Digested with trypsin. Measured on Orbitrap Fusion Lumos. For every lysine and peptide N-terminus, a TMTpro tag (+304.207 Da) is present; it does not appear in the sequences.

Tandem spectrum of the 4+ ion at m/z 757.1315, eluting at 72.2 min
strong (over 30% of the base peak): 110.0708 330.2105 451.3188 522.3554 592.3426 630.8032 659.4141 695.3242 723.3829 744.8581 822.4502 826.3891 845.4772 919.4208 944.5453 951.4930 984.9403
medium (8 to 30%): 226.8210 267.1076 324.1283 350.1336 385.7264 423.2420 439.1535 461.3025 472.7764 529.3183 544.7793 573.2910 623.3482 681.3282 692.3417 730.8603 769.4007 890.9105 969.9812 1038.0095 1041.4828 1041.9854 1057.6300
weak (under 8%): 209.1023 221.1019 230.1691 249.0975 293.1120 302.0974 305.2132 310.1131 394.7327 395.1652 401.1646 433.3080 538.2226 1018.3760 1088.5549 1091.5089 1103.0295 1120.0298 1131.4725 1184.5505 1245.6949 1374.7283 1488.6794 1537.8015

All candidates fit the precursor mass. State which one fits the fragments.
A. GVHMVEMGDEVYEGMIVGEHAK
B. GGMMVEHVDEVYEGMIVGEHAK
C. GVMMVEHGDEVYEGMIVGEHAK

GVMMVEHGDEVYEGMIVGEHAK, labeled C.

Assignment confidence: firm
Peak assignments:
919.42	b14++
522.36	y2
744.86	b11++
695.32	b10++
951.49	b6
845.48	y5
451.32	y1
110.07	immonium H
723.38	b4
330.21	y3++
659.41	y3
592.34	b3
630.80	b9++
822.45	b5
984.94	b15++
826.39	b12++
944.55	y6
472.78	y6++
423.24	y5++
544.78	b7++
890.91	b13++
769.40	y11++
461.30	b2
1041.99	b16++ M+1
573.29	b8++
623.35	y9++
692.34	y16+++
1041.48	b16++
1057.63	y7
350.13	int. YEG
529.32	y7++
439.15	int. EHGD
1038.01	y16++
324.13	int. EHG
385.73	y4-H2O++
267.11	int. EH
1245.69	y9
394.73	y4++
293.11	int. YE
310.11	int. HGD
302.10	int. GDE
305.21	cleaved tag
1088.55	b7
249.10	int. EH-H2O
1537.80	y11
395.17	int. GEHA
401.16	int. GDEV
1374.73	y10
433.31	a2
209.10	int. HA